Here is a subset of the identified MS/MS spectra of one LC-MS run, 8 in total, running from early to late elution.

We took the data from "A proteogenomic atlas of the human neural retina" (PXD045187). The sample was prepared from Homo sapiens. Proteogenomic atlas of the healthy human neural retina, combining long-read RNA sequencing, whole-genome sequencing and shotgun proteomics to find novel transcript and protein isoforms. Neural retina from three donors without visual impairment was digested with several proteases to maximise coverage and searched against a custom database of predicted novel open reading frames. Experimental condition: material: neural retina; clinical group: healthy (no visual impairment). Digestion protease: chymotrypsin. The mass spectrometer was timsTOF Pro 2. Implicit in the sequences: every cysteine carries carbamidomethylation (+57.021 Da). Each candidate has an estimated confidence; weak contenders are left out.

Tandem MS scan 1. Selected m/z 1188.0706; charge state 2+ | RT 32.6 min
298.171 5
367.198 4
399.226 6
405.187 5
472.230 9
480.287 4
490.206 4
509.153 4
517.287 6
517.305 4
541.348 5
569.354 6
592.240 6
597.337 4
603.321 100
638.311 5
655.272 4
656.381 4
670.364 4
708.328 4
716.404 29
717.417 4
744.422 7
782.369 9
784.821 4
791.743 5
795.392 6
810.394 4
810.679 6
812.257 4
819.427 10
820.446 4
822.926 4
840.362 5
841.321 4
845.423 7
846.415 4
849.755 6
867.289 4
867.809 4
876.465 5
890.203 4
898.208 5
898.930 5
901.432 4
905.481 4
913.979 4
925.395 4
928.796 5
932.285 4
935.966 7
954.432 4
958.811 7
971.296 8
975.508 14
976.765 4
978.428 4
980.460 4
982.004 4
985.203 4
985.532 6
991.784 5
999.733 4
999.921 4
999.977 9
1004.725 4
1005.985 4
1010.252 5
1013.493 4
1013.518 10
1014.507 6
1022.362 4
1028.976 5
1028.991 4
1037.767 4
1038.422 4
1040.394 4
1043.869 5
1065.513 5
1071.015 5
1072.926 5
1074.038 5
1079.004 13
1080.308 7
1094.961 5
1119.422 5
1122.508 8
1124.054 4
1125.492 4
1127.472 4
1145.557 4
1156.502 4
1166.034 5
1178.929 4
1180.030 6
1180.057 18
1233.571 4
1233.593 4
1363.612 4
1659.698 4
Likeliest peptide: AKLIDDYGVEEEPAELPEGTSL (confidence 99%)
Share of listed intensity explained: 36% | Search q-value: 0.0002 | Organism: Homo sapiens | Precursor neutral mass: 2374.127 Da
Assigned peaks: 603.32 (y(6)); 716.40 (y(7) +L); 845.42 (y(8) +E); 1013.52 (y(10) +PA); 541.35 (b(5)); 656.38 (b(6) +D); 819.43 (b(7) +Y); 876.47 (b(8) +G); 975.51 (b(9) +V); 1233.59 (b(11) +EE); 999.98 (b(18)++); 1079.00 (b(20)++ +GT); 1122.51 (b(21)++ +S); 717.42 (y(7) 13C); 846.42 (y(8) 13C); 1014.51 (y(10) 13C)

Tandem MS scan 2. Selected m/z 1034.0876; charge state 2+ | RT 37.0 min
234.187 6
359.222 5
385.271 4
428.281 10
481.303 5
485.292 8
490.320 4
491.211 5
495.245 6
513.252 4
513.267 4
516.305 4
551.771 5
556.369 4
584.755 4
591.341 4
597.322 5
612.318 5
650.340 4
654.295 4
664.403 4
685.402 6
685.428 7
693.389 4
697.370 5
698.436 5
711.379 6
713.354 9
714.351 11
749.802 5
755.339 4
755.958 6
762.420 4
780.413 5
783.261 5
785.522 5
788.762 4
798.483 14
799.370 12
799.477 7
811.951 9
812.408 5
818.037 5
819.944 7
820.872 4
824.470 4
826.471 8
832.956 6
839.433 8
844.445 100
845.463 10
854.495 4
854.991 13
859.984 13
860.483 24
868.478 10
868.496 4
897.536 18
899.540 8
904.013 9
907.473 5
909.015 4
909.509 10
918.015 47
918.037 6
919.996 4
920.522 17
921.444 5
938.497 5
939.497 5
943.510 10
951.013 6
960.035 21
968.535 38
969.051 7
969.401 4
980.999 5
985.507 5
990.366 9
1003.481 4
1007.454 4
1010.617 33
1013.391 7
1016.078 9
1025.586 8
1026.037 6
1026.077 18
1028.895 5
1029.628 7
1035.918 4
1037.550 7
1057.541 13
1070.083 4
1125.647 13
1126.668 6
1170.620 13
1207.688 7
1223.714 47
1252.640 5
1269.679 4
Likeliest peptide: VQSLKEIVINVPEQSAVTL (confidence 99%)
Share of listed intensity explained: 56% | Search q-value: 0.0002 | Organism: Homo sapiens | Precursor neutral mass: 2066.161 Da
Assigned peaks: 844.45 (y(8)); 943.51 (y(9) +V); 1057.54 (y(10) +N); 1170.62 (y(11) +I); 1269.68 (y(12) +V); 920.52 (y(17)++); 685.40 (b(6)); 798.48 (b(7) +I); 897.54 (b(8) +V); 1010.62 (b(9) +I); 1223.71 (b(11) +NV); 832.96 (b(15)++); 868.48 (b(16)++ +A); 918.02 (b(17)++ +V); 968.54 (b(18)++ +T); 1252.64 (y(12)-NH3); 811.95 (y(15)-NH3++); 868.50 (y(16)-NH3++); 824.47 (b(15)-NH3++); 859.98 (b(16)-NH3++); 909.02 (b(17)-H2O++); 909.51 (b(17)-NH3++); 960.04 (b(18)-NH3++); 1025.59 (precursor-NH3++); 799.48 (b(7) 13C); 845.46 (y(8) 13C); 860.48 (b(16)-NH3++ 13C); 969.05 (b(18)++ 13C); 1026.08 (precursor-NH3++ 13C)

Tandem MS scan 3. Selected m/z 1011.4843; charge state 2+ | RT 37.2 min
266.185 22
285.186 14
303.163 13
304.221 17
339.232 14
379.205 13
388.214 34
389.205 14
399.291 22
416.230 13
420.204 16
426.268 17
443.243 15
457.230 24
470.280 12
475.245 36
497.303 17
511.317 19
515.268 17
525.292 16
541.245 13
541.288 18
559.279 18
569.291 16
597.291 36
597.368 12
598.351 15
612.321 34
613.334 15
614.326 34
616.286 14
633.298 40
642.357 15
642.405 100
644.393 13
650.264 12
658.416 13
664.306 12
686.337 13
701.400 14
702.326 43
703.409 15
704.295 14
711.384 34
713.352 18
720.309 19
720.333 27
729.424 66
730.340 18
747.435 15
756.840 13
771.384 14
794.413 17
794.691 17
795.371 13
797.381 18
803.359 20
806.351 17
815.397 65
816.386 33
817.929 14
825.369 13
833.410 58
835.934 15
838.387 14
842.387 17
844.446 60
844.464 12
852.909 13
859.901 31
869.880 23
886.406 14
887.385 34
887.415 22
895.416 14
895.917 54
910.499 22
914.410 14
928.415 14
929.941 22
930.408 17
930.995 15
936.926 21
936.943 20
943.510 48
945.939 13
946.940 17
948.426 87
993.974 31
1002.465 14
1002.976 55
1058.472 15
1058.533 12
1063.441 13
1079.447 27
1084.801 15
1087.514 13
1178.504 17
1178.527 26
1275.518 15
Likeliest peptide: SNVSSTGSIDMVDSPQLATL (confidence 90%)
Share of listed intensity explained: 35% | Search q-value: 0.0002 | Organism: Homo sapiens | Precursor neutral mass: 2020.954 Da
Assigned peaks: 642.41 (y(6)); 729.42 (y(7) +S); 844.45 (y(8) +D); 943.51 (y(9) +V); 633.30 (b(7)); 720.31 (b(8) +S); 833.41 (b(9) +I); 948.43 (b(10) +D); 1079.45 (b(11) +M); 1178.53 (b(12) +V); 711.38 (y(7)-H2O); 702.33 (b(8)-H2O); 815.40 (b(9)-H2O); 816.39 (b(9)-NH3); 930.41 (b(10)-H2O); 1275.52 (b(13)-H2O); 1002.47 (precursor-H2O++); 1002.98 (precursor-NH3++)

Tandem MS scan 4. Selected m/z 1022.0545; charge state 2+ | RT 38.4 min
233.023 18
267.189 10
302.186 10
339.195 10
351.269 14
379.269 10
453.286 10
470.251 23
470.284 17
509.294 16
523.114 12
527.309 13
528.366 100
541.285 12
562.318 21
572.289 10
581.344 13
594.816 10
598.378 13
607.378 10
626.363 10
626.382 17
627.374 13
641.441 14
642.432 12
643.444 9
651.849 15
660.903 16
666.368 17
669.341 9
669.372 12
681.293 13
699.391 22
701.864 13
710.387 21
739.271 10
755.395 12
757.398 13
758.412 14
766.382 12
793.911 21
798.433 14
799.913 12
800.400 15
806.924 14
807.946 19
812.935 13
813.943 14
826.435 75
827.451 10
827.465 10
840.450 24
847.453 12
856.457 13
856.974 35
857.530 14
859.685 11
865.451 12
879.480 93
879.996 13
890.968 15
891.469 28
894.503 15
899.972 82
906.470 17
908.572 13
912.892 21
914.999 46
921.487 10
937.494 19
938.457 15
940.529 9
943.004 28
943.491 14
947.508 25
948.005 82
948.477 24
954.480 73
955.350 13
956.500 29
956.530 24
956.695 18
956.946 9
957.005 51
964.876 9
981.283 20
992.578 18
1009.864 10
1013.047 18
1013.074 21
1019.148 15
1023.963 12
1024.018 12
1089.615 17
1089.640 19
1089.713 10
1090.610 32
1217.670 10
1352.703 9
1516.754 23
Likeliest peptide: ITAPSGVEAQPVHDLPVSIL (confidence 99%)
Share of listed intensity explained: 43% | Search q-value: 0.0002 | Organism: Homo sapiens | Precursor neutral mass: 2042.094 Da
Assigned peaks: 641.44 (y(6)); 992.58 (y(9) +VHD); 1089.64 (y(10) +P); 1217.67 (y(11) +Q); 879.48 (y(17)++); 915.00 (y(18)++ +A); 470.25 (b(5)); 626.36 (b(7) +GV); 755.40 (b(8) +E); 826.44 (b(9) +A); 954.48 (b(10) +Q); 701.86 (b(14)++); 758.41 (b(15)++ +L); 806.92 (b(16)++ +P); 856.46 (b(17)++ +V); 899.97 (b(18)++ +S); 956.50 (b(19)++ +I); 906.47 (y(18)-NH3++); 957.01 (y(19)-NH3++); 937.49 (b(10)-NH3); 798.43 (b(16)-NH3++); 847.45 (b(17)-H2O++); 890.97 (b(18)-H2O++); 891.47 (b(18)-NH3++); 947.51 (b(19)-H2O++); 948.01 (b(19)-NH3++); 1013.05 (precursor-H2O++); 827.45 (b(9) 13C); 880.00 (y(17)++ 13C)

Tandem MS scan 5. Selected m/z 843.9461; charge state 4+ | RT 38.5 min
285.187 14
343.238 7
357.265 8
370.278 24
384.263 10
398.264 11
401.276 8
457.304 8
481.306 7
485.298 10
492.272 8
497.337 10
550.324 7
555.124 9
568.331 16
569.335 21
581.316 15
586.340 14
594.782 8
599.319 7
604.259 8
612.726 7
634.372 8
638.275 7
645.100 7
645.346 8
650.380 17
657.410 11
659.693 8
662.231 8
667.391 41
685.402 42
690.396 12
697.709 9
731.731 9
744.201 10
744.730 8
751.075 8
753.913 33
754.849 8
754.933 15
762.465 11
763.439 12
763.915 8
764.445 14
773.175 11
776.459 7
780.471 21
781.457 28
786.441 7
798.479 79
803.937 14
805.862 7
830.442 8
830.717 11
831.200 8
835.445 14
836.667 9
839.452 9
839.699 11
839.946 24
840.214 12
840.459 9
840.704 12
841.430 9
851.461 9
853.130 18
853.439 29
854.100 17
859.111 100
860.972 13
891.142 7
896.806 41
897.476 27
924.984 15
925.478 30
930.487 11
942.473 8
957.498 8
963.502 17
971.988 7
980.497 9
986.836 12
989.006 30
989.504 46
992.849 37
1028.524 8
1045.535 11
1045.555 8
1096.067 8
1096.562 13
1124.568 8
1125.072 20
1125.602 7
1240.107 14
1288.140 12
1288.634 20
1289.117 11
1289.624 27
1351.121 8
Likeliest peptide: LGNLSTVLPTEGTLQENVSEASKEVSEKAKTL (confidence 90%)
Share of listed intensity explained: 50% | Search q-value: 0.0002 | Organism: Homo sapiens | Precursor neutral mass: 3371.755 Da
Assigned peaks: 776.46 (y(7)); 753.91 (y(14)++); 924.98 (y(17)++ +ENV); 989.01 (y(18)++ +Q); 659.69 (y(18)+++); 1045.56 (y(19)++ +L); 1096.07 (y(20)++ +T); 1124.57 (y(21)++ +G); 1288.14 (y(24)++ +PTE); 859.11 (y(24)+++); 896.81 (y(25)+++ +L); 963.50 (y(27)+++ +TV); 586.34 (b(6)); 685.40 (b(7) +V); 798.48 (b(8) +L); 1125.60 (b(11) +PTE); 343.24 (y(3)-H2O); 851.46 (y(16)-H2O++); 980.50 (y(18)-NH3++); 568.33 (b(6)-H2O); 667.39 (b(7)-H2O); 780.47 (b(8)-H2O); 781.46 (b(8)-NH3); 839.45 (precursor-H2O++++); 839.70 (precursor-NH3++++); 839.95 (precursor-NH3++++ 13C); 925.48 (y(17)++ 13C); 989.50 (y(18)++ 13C); 1096.56 (y(20)++ 13C); 1125.07 (y(21)++ 13C); 1288.63 (y(24)++ 13C); 1289.12 (y(24)++ 13C2); 1289.62 (y(24)++ 13C3)

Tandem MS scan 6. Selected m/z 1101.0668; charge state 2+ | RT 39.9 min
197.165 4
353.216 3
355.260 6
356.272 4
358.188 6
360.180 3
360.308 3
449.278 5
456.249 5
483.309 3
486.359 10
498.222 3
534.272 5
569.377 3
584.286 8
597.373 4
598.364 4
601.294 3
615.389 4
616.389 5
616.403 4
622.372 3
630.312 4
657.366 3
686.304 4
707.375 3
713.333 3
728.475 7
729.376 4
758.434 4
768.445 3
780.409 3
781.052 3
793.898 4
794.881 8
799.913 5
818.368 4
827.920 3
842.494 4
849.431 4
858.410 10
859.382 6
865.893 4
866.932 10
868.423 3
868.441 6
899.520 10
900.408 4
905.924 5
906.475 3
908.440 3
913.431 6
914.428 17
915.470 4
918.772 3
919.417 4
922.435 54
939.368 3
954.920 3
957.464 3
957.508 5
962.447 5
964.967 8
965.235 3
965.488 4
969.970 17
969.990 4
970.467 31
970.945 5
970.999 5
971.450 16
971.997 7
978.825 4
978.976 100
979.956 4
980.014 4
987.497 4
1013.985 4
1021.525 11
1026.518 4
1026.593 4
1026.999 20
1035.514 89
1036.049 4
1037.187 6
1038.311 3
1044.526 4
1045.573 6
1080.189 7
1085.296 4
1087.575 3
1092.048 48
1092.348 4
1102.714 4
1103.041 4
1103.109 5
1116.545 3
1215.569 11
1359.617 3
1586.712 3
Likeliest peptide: QIEETIDRETSGNLEQLLL (confidence 99%)
Share of listed intensity explained: 55% | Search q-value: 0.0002 | Organism: Homo sapiens | Precursor neutral mass: 2200.119 Da
Assigned peaks: 615.39 (y(5)); 728.48 (y(6) +L); 842.49 (y(7) +N); 899.52 (y(8) +G); 1087.58 (y(10) +TS); 601.29 (b(5)); 1215.57 (b(10)); 1359.62 (b(12) +SG); 1586.71 (b(14) +NL); 793.90 (b(14)++); 858.41 (b(15)++ +E); 922.44 (b(16)++ +Q); 978.98 (b(17)++ +L); 1035.51 (b(18)++ +L); 597.37 (y(5)-H2O); 598.36 (y(5)-NH3); 972.00 (y(17)-NH3++); 849.43 (b(15)-H2O++); 913.43 (b(16)-H2O++); 969.97 (b(17)-H2O++); 970.47 (b(17)-NH3++); 1026.52 (b(18)-H2O++); 1027.00 (b(18)-NH3++); 1092.05 (precursor-H2O++)

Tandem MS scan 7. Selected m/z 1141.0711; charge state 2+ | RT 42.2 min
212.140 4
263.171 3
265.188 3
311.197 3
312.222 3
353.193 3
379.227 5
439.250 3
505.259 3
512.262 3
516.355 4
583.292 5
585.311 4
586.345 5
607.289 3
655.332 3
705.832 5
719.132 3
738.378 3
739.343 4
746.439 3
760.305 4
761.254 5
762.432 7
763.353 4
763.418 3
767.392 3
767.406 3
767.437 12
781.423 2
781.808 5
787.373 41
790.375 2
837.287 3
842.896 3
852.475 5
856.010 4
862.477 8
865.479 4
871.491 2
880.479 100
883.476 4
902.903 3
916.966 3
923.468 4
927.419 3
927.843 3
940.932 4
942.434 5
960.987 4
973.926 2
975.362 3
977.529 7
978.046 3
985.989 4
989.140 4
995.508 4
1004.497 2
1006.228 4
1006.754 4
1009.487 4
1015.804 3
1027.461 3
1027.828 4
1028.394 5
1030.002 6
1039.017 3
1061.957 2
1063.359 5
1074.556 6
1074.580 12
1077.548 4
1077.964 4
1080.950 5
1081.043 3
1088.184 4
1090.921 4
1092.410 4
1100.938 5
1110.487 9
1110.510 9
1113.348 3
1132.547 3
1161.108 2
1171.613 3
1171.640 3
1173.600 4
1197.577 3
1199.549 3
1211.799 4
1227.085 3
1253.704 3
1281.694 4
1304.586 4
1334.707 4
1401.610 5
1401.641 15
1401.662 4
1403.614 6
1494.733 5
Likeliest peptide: GGPVVDEILPPPPPEPPTESAW (confidence 90%)
Share of listed intensity explained: 35% | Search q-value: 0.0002 | Organism: Homo sapiens | Precursor neutral mass: 2280.128 Da
Assigned peaks: 787.37 (y(7)); 1110.51 (y(10) +PPE); 1401.66 (y(13) +PPP); 767.39 (b(8)); 880.48 (b(9) +L); 977.53 (b(10) +P); 1074.58 (b(11) +P); 1171.64 (b(12) +P); 862.48 (b(9)-H2O); 852.48 (a(9)); 1132.55 (precursor-NH3++)

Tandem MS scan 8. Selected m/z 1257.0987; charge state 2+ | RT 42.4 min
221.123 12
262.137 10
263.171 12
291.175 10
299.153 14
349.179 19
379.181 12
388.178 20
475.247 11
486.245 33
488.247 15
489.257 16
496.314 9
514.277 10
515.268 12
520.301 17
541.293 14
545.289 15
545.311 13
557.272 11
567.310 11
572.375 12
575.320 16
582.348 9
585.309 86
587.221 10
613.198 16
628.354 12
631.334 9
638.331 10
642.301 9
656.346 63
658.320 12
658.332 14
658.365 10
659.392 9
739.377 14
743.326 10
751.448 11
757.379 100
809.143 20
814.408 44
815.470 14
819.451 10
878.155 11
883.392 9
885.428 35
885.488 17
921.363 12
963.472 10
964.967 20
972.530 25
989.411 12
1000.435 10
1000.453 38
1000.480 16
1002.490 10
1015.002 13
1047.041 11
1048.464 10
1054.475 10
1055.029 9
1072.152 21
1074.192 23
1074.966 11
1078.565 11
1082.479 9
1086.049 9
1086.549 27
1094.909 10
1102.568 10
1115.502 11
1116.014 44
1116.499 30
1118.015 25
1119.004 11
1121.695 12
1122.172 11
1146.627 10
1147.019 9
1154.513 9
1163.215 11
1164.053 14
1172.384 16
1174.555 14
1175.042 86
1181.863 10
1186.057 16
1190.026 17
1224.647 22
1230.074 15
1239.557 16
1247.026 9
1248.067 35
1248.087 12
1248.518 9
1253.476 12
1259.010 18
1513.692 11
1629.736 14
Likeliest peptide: AAEDVVATGADPSDLESGGLLHEIF (confidence 99%)
Share of listed intensity explained: 31% | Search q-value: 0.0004 | Organism: Homo sapiens | Precursor neutral mass: 2512.183 Da
Assigned peaks: 545.29 (y(4)); 658.37 (y(5) +L); 885.49 (y(8) +GGL); 972.53 (y(9) +S); 964.97 (y(19)++); 1186.06 (y(23)++); 585.31 (b(6)); 656.35 (b(7) +A); 757.38 (b(8) +T); 814.41 (b(9) +G); 885.43 (b(10) +A); 1000.45 (b(11) +D); 1118.02 (b(23)++); 1174.56 (b(24)++ +I); 1055.03 (y(21)-H2O++); 638.33 (b(7)-H2O); 739.38 (b(8)-H2O); 1248.09 (precursor-H2O++)